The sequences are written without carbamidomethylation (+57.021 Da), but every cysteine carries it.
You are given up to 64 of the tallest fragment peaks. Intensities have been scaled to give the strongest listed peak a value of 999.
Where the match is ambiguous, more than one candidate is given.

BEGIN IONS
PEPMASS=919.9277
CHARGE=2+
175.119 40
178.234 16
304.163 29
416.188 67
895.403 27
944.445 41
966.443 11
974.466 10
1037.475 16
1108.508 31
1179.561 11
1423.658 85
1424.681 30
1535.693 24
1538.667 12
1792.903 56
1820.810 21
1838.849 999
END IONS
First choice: GSRDPFAAAAPMYAEER, 99%
Calculated monoisotopic mass: 1837.8417 Da
Share of listed intensity explained: 91%
Cleavages seen: 9 of 16
Source protein: RNA-binding protein 4.1-like isoform X1 (LOC113504925, A0A7E5WR67)
Position in protein: 177-193
Species: Trichoplusia ni
Order taken from the database: G1-R3, P5-F6, P11-E15
Assigned peaks: 175.119 [y1], 304.163 [y2], 416.188 [b4], 895.403 [y7], 944.445 [b10], 966.443 [y8], 1037.475 [y9], 1108.508 [y10], 1179.561 [y11], 1423.658 [y13], 1535.693 [b15], 1538.667 [y14], 1838.849 [p]

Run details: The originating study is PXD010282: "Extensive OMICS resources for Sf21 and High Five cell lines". The study's record names Spodoptera frugiperda and Trichoplusia ni. Recorded for this sample: strain: High Five; material: cells; extract: tryptic peptides, high pH reversed-phase prefractionated; method: MaxQuant Andromeda peak list, HCD FTMS. Proteins were digested with trypsin. Note that fragments of known charge are reported as if singly charged.